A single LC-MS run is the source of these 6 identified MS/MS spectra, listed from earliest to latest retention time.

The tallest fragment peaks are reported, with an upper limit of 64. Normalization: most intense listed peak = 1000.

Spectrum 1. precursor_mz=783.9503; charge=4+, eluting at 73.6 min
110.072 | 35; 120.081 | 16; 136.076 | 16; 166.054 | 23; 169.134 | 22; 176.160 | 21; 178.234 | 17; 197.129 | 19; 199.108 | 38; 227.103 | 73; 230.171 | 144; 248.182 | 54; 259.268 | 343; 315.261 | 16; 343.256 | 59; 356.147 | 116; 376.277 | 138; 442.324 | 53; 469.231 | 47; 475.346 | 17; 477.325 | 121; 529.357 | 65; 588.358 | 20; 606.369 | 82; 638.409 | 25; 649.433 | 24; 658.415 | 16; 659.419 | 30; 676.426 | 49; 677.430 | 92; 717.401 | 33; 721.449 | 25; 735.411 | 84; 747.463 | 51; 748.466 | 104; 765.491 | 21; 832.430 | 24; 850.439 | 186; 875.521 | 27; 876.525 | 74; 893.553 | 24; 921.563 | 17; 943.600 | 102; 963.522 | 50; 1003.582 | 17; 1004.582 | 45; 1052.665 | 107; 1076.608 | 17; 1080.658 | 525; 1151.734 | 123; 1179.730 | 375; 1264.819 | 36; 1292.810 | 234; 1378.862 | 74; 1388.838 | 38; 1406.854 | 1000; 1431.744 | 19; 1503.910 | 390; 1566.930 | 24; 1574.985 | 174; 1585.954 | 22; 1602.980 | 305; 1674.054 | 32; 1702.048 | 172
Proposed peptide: [TMT6plex]-NIK[TMT6plex]EHVINPVVPEELIDEETK[TMT6plex]
How sure: 98%
Next best: nothing close
PTMs: a TMT 6/10/11-plex tag on the N-terminus, a TMT 6/10/11-plex tag on K3 and a TMT 6/10/11-plex tag on K21; Elemental formula: C132[13C]12H237N30[15N]3O43; Calculated monoisotopic mass: 3131.7687 Da; Share of listed intensity explained: 79%; From protein: S-adenosylmethionine synthase (metK, P54419)
Peaks accounted for:
110.072 | 35 (immonium H); 120.081 | 16 (unassigned); 136.076 | 16 (unassigned); 166.054 | 23 (unassigned); 169.134 | 22 (internal PV-CO); 176.160 | 21 (unassigned); 178.234 | 17 (unassigned); 197.129 | 19 (internal PV); 199.108 | 38 (internal PE-CO); 227.103 | 73 (internal PE); 230.171 | 144 (intact tag); 248.182 | 54 (unassigned); 259.268 | 343 (unassigned); 315.261 | 16 (unassigned); 343.256 | 59 (unassigned); 356.147 | 116 (internal PEE); 376.277 | 138 (y1); 442.324 | 53 (unassigned); 469.231 | 47 (internal PEEL); 475.346 | 17 (unassigned); 477.325 | 121 (y2); 529.357 | 65 (unassigned); 588.358 | 20 (y3-H2O); 606.369 | 82 (y3); 638.409 | 25 (unassigned); 649.433 | 24 (unassigned); 658.415 | 16 (unassigned); 659.419 | 30 (unassigned); 676.426 | 49 (unassigned); 677.430 | 92 (unassigned); 717.401 | 33 (y4-H2O); 721.449 | 25 (unassigned); 735.411 | 84 (y4); 747.463 | 51 (unassigned); 748.466 | 104 (unassigned); 765.491 | 21 (unassigned); 832.430 | 24 (y5-H2O); 850.439 | 186 (y5); 875.521 | 27 (unassigned); 876.525 | 74 (unassigned); 893.553 | 24 (unassigned); 921.563 | 17 (unassigned); 943.600 | 102 (b4); 963.522 | 50 (y6); 1003.582 | 17 (unassigned); 1004.582 | 45 (unassigned); 1052.665 | 107 (a5); 1076.608 | 17 (y7); 1080.658 | 525 (b5); 1151.734 | 123 (a6); 1179.730 | 375 (b6); 1264.819 | 36 (a7); 1292.810 | 234 (b7); 1378.862 | 74 (a8); 1388.838 | 38 (b8-H2O); 1406.854 | 1000 (b8); 1431.744 | 19 (y10); 1503.910 | 390 (b9); 1566.930 | 24 (unassigned); 1574.985 | 174 (a10); 1585.954 | 22 (b10-NH3); 1602.980 | 305 (b10); 1674.054 | 32 (a11); 1702.048 | 172 (b11)

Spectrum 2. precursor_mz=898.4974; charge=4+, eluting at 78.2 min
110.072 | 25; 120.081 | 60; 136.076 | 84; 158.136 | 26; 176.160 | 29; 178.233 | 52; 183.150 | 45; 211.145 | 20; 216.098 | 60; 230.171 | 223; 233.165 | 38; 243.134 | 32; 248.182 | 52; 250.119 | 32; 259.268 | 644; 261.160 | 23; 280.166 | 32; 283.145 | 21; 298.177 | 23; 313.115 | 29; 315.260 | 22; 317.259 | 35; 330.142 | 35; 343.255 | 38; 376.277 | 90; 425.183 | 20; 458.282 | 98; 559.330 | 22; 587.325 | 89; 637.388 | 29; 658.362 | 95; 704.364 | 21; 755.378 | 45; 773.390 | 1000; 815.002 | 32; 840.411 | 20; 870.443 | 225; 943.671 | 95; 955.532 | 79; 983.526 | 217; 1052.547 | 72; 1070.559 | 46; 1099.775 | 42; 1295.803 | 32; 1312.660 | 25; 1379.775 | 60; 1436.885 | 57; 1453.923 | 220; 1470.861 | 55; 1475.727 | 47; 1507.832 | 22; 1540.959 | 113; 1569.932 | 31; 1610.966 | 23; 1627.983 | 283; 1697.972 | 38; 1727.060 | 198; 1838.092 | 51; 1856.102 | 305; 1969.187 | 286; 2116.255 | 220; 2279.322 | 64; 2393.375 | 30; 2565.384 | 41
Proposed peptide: [TMT6plex]-LDEADPISQNYFLEVSSPGAERPLK[TMT6plex]K[TMT6plex]
How sure: 99%
Next best: nothing close
PTMs: a TMT 6/10/11-plex tag on the N-terminus, a TMT 6/10/11-plex tag on K25 and a TMT 6/10/11-plex tag on K26; Elemental formula: C153[13C]12H263N36[15N]3O49; Calculated monoisotopic mass: 3589.9600 Da; Share of listed intensity explained: 78%; From protein: Ribosome maturation factor RimP (rimP, P32726)
Peaks accounted for:
110.072 | 25 (unassigned); 120.081 | 60 (immonium F); 136.076 | 84 (immonium Y); 158.136 | 26 (unassigned); 176.160 | 29 (unassigned); 178.233 | 52 (unassigned); 183.150 | 45 (internal PI-CO); 211.145 | 20 (internal PI); 216.098 | 60 (internal SQ); 230.171 | 223 (intact tag); 233.165 | 38 (internal FL-CO); 243.134 | 32 (internal LE); 248.182 | 52 (unassigned); 250.119 | 32 (unassigned); 259.268 | 644 (unassigned); 261.160 | 23 (internal FL); 280.166 | 32 (internal PIS-H2O); 283.145 | 21 (unassigned); 298.177 | 23 (internal PIS); 313.115 | 29 (unassigned); 315.260 | 22 (a1); 317.259 | 35 (unassigned); 330.142 | 35 (internal SQN); 343.255 | 38 (b1); 376.277 | 90 (y1); 425.183 | 20 (internal NYF); 458.282 | 98 (b2); 559.330 | 22 (a3); 587.325 | 89 (b3); 637.388 | 29 (unassigned); 658.362 | 95 (b4); 704.364 | 21 (unassigned); 755.378 | 45 (b5-H2O); 773.390 | 1000 (b5); 815.002 | 32 (unassigned); 840.411 | 20 (unassigned); 870.443 | 225 (b6); 943.671 | 95 (y4); 955.532 | 79 (a7); 983.526 | 217 (b7); 1052.547 | 72 (b8-H2O); 1070.559 | 46 (b8); 1099.775 | 42 (y5); 1295.803 | 32 (unassigned); 1312.660 | 25 (b10); 1379.775 | 60 (unassigned); 1436.885 | 57 (unassigned); 1453.923 | 220 (y9); 1470.861 | 55 (unassigned); 1475.727 | 47 (b11); 1507.832 | 22 (unassigned); 1540.959 | 113 (y10); 1569.932 | 31 (unassigned); 1610.966 | 23 (y11-NH3); 1627.983 | 283 (y11); 1697.972 | 38 (unassigned); 1727.060 | 198 (y12); 1838.092 | 51 (y13-H2O); 1856.102 | 305 (y13); 1969.187 | 286 (y14); 2116.255 | 220 (y15); 2279.322 | 64 (y16); 2393.375 | 30 (y17); 2565.384 | 41 (unassigned)

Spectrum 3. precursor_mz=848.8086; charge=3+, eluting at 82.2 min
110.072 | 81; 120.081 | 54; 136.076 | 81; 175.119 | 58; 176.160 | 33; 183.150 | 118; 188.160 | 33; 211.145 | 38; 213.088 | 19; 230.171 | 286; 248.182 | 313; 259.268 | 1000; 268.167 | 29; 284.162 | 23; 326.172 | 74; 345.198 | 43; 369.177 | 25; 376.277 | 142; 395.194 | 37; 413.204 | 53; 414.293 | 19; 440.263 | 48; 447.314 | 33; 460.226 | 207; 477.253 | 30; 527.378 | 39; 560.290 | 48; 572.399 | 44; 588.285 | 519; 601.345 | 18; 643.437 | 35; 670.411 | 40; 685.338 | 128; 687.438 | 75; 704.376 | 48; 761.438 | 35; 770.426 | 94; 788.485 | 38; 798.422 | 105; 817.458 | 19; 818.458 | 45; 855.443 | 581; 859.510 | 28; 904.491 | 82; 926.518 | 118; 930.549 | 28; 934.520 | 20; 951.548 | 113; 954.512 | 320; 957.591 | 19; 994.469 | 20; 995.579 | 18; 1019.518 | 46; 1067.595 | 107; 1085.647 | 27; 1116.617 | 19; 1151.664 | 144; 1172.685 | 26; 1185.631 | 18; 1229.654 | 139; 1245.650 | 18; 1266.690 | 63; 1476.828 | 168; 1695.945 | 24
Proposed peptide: [TMT6plex]-NISTTIAEGEVVAVIGPSGSGK[TMT6plex]
How sure: 90%
Next best: nothing close
PTMs: a TMT 6/10/11-plex tag on the N-terminus and a TMT 6/10/11-plex tag on K22; Elemental formula: C105[13C]8H192N26[15N]2O37; Calculated monoisotopic mass: 2543.4212 Da; Share of listed intensity explained: 9%; From protein: Arginine transport ATP-binding protein ArtM (artM, P54537)
Peaks accounted for:
110.072 | 81 (unassigned); 120.081 | 54 (unassigned); 136.076 | 81 (unassigned); 175.119 | 58 (unassigned); 176.160 | 33 (unassigned); 183.150 | 118 (unassigned); 188.160 | 33 (unassigned); 211.145 | 38 (unassigned); 213.088 | 19 (unassigned); 230.171 | 286 (intact tag); 248.182 | 313 (unassigned); 259.268 | 1000 (unassigned); 268.167 | 29 (unassigned); 284.162 | 23 (unassigned); 326.172 | 74 (unassigned); 345.198 | 43 (unassigned); 369.177 | 25 (unassigned); 376.277 | 142 (y1); 395.194 | 37 (unassigned); 413.204 | 53 (unassigned); 414.293 | 19 (unassigned); 440.263 | 48 (unassigned); 447.314 | 33 (unassigned); 460.226 | 207 (unassigned); 477.253 | 30 (unassigned); 527.378 | 39 (unassigned); 560.290 | 48 (unassigned); 572.399 | 44 (unassigned); 588.285 | 519 (unassigned); 601.345 | 18 (unassigned); 643.437 | 35 (unassigned); 670.411 | 40 (unassigned); 685.338 | 128 (unassigned); 687.438 | 75 (unassigned); 704.376 | 48 (unassigned); 761.438 | 35 (y6); 770.426 | 94 (unassigned); 788.485 | 38 (unassigned); 798.422 | 105 (unassigned); 817.458 | 19 (unassigned); 818.458 | 45 (y7); 855.443 | 581 (unassigned); 859.510 | 28 (b6); 904.491 | 82 (unassigned); 926.518 | 118 (unassigned); 930.549 | 28 (b7); 934.520 | 20 (unassigned); 951.548 | 113 (unassigned); 954.512 | 320 (unassigned); 957.591 | 19 (unassigned); 994.469 | 20 (unassigned); 995.579 | 18 (unassigned); 1019.518 | 46 (unassigned); 1067.595 | 107 (unassigned); 1085.647 | 27 (unassigned); 1116.617 | 19 (b9); 1151.664 | 144 (unassigned); 1172.685 | 26 (unassigned); 1185.631 | 18 (unassigned); 1229.654 | 139 (unassigned); 1245.650 | 18 (b10); 1266.690 | 63 (unassigned); 1476.828 | 168 (unassigned); 1695.945 | 24 (unassigned)

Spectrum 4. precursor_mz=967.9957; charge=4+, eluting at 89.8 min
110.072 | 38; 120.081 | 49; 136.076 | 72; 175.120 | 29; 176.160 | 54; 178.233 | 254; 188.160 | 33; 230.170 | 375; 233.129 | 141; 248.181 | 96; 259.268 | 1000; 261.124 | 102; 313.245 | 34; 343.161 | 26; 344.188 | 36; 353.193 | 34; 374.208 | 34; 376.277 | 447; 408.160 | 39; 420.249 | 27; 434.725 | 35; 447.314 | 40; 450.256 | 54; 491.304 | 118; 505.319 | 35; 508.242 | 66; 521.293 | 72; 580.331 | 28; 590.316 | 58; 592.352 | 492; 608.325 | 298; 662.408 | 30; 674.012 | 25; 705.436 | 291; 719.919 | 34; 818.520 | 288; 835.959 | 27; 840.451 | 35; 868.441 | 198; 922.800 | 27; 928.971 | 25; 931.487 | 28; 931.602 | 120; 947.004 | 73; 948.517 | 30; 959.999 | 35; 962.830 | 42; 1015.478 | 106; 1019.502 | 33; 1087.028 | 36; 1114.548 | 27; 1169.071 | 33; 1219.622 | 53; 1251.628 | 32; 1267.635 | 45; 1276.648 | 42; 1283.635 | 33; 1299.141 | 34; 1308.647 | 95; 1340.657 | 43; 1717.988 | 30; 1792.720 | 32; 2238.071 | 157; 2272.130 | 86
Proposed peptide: [TMT6plex]-GYASPYM[Oxidation]VTDSDK[TMT6plex]M[Oxidation]EAVLDNPYILITDK[TMT6plex]
How sure: 90%
Next best: nothing close
PTMs: a TMT 6/10/11-plex tag on the N-terminus, oxidation on M7, a TMT 6/10/11-plex tag on K13, oxidation on M14 and a TMT 6/10/11-plex tag on K28; Elemental formula: C164[13C]12H277N34[15N]3O55S2; Calculated monoisotopic mass: 3867.9771 Da; Share of listed intensity explained: 54%
Peaks accounted for:
110.072 | 38 (unassigned); 120.081 | 49 (unassigned); 136.076 | 72 (immonium Y); 175.120 | 29 (unassigned); 176.160 | 54 (unassigned); 178.233 | 254 (unassigned); 188.160 | 33 (unassigned); 230.170 | 375 (intact tag); 233.129 | 141 (internal PY-CO); 248.181 | 96 (unassigned); 259.268 | 1000 (unassigned); 261.124 | 102 (internal PY); 313.245 | 34 (unassigned); 343.161 | 26 (internal LDN); 344.188 | 36 (unassigned); 353.193 | 34 (unassigned); 374.208 | 34 (internal PYI); 376.277 | 447 (y1); 408.160 | 39 (internal PYM[Oxidation]); 420.249 | 27 (unassigned); 434.725 | 35 (unassigned); 447.314 | 40 (unassigned); 450.256 | 54 (b2); 491.304 | 118 (y2); 505.319 | 35 (unassigned); 508.242 | 66 (unassigned); 521.293 | 72 (b3); 580.331 | 28 (a4); 590.316 | 58 (b4-H2O); 592.352 | 492 (y3); 608.325 | 298 (b4); 662.408 | 30 (unassigned); 674.012 | 25 (unassigned); 705.436 | 291 (y4); 719.919 | 34 (unassigned); 818.520 | 288 (y5); 835.959 | 27 (unassigned); 840.451 | 35 (a6); 868.441 | 198 (b6); 922.800 | 27 (unassigned); 928.971 | 25 (unassigned); 931.487 | 28 (unassigned); 931.602 | 120 (y6); 947.004 | 73 (unassigned); 948.517 | 30 (unassigned); 959.999 | 35 (unassigned); 962.830 | 42 (unassigned); 1015.478 | 106 (b7); 1019.502 | 33 (unassigned); 1087.028 | 36 (unassigned); 1114.548 | 27 (b8); 1169.071 | 33 (unassigned); 1219.622 | 53 (unassigned); 1251.628 | 32 (unassigned); 1267.635 | 45 (unassigned); 1276.648 | 42 (unassigned); 1283.635 | 33 (unassigned); 1299.141 | 34 (unassigned); 1308.647 | 95 (unassigned); 1340.657 | 43 (unassigned); 1717.988 | 30 (unassigned); 1792.720 | 32 (unassigned); 2238.071 | 157 (unassigned); 2272.130 | 86 (b17-CH4SO)

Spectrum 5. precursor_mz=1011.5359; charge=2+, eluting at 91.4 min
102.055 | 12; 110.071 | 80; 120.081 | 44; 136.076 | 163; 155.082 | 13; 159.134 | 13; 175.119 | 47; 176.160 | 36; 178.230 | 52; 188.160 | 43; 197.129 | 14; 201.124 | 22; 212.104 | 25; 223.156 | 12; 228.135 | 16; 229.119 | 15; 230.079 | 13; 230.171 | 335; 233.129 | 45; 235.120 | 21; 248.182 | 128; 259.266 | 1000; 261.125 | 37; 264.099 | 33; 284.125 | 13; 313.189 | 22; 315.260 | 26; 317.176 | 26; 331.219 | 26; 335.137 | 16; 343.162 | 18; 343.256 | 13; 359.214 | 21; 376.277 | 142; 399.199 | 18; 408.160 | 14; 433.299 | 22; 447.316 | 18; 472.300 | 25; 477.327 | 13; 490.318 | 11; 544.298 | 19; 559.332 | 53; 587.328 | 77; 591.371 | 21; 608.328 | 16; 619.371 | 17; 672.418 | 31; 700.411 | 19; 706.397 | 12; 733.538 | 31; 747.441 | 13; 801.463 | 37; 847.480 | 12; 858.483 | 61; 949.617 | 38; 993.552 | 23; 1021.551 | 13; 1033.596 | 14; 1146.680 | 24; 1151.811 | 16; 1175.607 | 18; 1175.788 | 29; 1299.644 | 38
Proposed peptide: [TMT6plex]-LEDIFPSDEAWNK[TMT6plex]
How sure: 99%
Next best: nothing close
PTMs: a TMT 6/10/11-plex tag on the N-terminus and a TMT 6/10/11-plex tag on K13; Elemental formula: C87[13C]8H142N18[15N]2O28; Calculated monoisotopic mass: 2021.0512 Da; Share of listed intensity explained: 25%; From protein: Oligopeptidase PepF (pepF, O31605)
Peaks accounted for:
102.055 | 12 (immonium E); 110.071 | 80 (unassigned); 120.081 | 44 (immonium F); 136.076 | 163 (unassigned); 155.082 | 13 (unassigned); 159.134 | 13 (unassigned); 175.119 | 47 (unassigned); 176.160 | 36 (unassigned); 178.230 | 52 (unassigned); 188.160 | 43 (unassigned); 197.129 | 14 (unassigned); 201.124 | 22 (unassigned); 212.104 | 25 (unassigned); 223.156 | 12 (unassigned); 228.135 | 16 (unassigned); 229.119 | 15 (unassigned); 230.079 | 13 (unassigned); 230.171 | 335 (intact tag); 233.129 | 45 (unassigned); 235.120 | 21 (unassigned); 248.182 | 128 (unassigned); 259.266 | 1000 (unassigned); 261.125 | 37 (unassigned); 264.099 | 33 (unassigned); 284.125 | 13 (unassigned); 313.189 | 22 (unassigned); 315.260 | 26 (a1); 317.176 | 26 (unassigned); 331.219 | 26 (unassigned); 335.137 | 16 (unassigned); 343.162 | 18 (unassigned); 343.256 | 13 (b1); 359.214 | 21 (unassigned); 376.277 | 142 (y1); 399.199 | 18 (unassigned); 408.160 | 14 (unassigned); 433.299 | 22 (unassigned); 447.316 | 18 (unassigned); 472.300 | 25 (b2); 477.327 | 13 (unassigned); 490.318 | 11 (y2); 544.298 | 19 (unassigned); 559.332 | 53 (a3); 587.328 | 77 (b3); 591.371 | 21 (unassigned); 608.328 | 16 (unassigned); 619.371 | 17 (unassigned); 672.418 | 31 (a4); 700.411 | 19 (b4); 706.397 | 12 (unassigned); 733.538 | 31 (unassigned); 747.441 | 13 (y4); 801.463 | 37 (unassigned); 847.480 | 12 (b5); 858.483 | 61 (unassigned); 949.617 | 38 (unassigned); 993.552 | 23 (unassigned); 1021.551 | 13 (unassigned); 1033.596 | 14 (unassigned); 1146.680 | 24 (unassigned); 1151.811 | 16 (unassigned); 1175.607 | 18 (y8); 1175.788 | 29 (unassigned); 1299.644 | 38 (unassigned)

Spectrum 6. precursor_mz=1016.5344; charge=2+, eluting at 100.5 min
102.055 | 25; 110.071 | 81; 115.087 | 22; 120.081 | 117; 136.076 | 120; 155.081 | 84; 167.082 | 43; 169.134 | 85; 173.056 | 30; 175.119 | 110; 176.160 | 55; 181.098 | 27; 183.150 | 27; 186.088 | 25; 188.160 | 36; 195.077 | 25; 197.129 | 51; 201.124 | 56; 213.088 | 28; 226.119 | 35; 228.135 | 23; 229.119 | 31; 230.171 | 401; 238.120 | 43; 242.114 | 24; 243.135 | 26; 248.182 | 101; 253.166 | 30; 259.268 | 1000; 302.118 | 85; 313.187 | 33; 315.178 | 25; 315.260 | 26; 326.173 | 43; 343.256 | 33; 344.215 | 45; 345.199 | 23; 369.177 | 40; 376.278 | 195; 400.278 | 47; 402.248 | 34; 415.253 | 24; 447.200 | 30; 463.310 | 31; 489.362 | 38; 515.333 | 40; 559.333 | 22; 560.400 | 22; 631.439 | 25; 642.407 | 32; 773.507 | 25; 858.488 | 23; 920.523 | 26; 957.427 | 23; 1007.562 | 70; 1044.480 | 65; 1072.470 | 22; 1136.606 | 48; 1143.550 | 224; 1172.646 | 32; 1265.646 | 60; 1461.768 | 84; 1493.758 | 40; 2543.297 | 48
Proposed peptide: [TMT6plex]-NAPC[Carbamidomethyl]LIFIDEIDAVGR
How sure: 90%
Next best: nothing close
PTMs: a TMT 6/10/11-plex tag on the N-terminus and carbamidomethylation on C4; Elemental formula: C87[13C]4H147N22[15N]O27S; Calculated monoisotopic mass: 2031.0662 Da; Share of listed intensity explained: 17%; From protein: ATP-dependent zinc metalloprotease FtsH (ftsH, P37476)
Peaks accounted for:
102.055 | 25 (immonium E); 110.071 | 81 (unassigned); 115.087 | 22 (unassigned); 120.081 | 117 (immonium F); 136.076 | 120 (unassigned); 155.081 | 84 (unassigned); 167.082 | 43 (unassigned); 169.134 | 85 (unassigned); 173.056 | 30 (unassigned); 175.119 | 110 (y1); 176.160 | 55 (unassigned); 181.098 | 27 (unassigned); 183.150 | 27 (unassigned); 186.088 | 25 (unassigned); 188.160 | 36 (unassigned); 195.077 | 25 (unassigned); 197.129 | 51 (unassigned); 201.124 | 56 (unassigned); 213.088 | 28 (unassigned); 226.119 | 35 (unassigned); 228.135 | 23 (unassigned); 229.119 | 31 (unassigned); 230.171 | 401 (intact tag); 238.120 | 43 (unassigned); 242.114 | 24 (unassigned); 243.135 | 26 (unassigned); 248.182 | 101 (unassigned); 253.166 | 30 (unassigned); 259.268 | 1000 (unassigned); 302.118 | 85 (unassigned); 313.187 | 33 (unassigned); 315.178 | 25 (unassigned); 315.260 | 26 (unassigned); 326.173 | 43 (unassigned); 343.256 | 33 (unassigned); 344.215 | 45 (b1); 345.199 | 23 (unassigned); 369.177 | 40 (unassigned); 376.278 | 195 (unassigned); 400.278 | 47 (unassigned); 402.248 | 34 (y4); 415.253 | 24 (b2); 447.200 | 30 (unassigned); 463.310 | 31 (unassigned); 489.362 | 38 (unassigned); 515.333 | 40 (unassigned); 559.333 | 22 (unassigned); 560.400 | 22 (unassigned); 631.439 | 25 (unassigned); 642.407 | 32 (unassigned); 773.507 | 25 (unassigned); 858.488 | 23 (unassigned); 920.523 | 26 (unassigned); 957.427 | 23 (unassigned); 1007.562 | 70 (unassigned); 1044.480 | 65 (unassigned); 1072.470 | 22 (unassigned); 1136.606 | 48 (unassigned); 1143.550 | 224 (unassigned); 1172.646 | 32 (unassigned); 1265.646 | 60 (unassigned); 1461.768 | 84 (unassigned); 1493.758 | 40 (unassigned); 2543.297 | 48 (unassigned)

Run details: The sample was sourced from Bacillus subtilis PY79. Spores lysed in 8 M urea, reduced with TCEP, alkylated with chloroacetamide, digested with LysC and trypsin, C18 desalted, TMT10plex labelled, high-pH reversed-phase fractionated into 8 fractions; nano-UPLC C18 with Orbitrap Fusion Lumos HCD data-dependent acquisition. Conditions of this sample: strain: PY79; material: mature spores; extract: high pH reversed-phase peptide fraction; fraction: 4. Protein cleavage by trypsin.